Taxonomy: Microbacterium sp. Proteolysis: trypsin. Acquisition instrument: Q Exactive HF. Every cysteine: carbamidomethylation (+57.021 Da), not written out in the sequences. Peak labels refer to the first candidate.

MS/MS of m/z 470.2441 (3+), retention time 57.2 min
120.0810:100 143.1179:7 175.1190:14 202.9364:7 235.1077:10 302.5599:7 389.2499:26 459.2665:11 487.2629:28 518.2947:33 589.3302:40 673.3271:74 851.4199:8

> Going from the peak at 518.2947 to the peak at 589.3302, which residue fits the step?
That is a gap of 71.0355, so it matches alanine (A) (residue mass 71.0371).

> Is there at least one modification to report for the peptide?
No, nothing to report.

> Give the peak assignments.
175.12 = y1 +R; 389.25 = y3 +IT; 518.29 = y4 +E; 589.33 = y5 +A; 851.42 = y7 +DF; 487.26 = b5; 673.33 = b7 +AD; 459.27 = a5; 120.08 = imm(F)

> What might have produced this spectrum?
RGSSVADFAEITR, probability 99%

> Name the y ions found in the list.
y1, y3, y4, y5 and y7.

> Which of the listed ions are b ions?
b5 and b7.

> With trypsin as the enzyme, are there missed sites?
Missed after R1; count 1.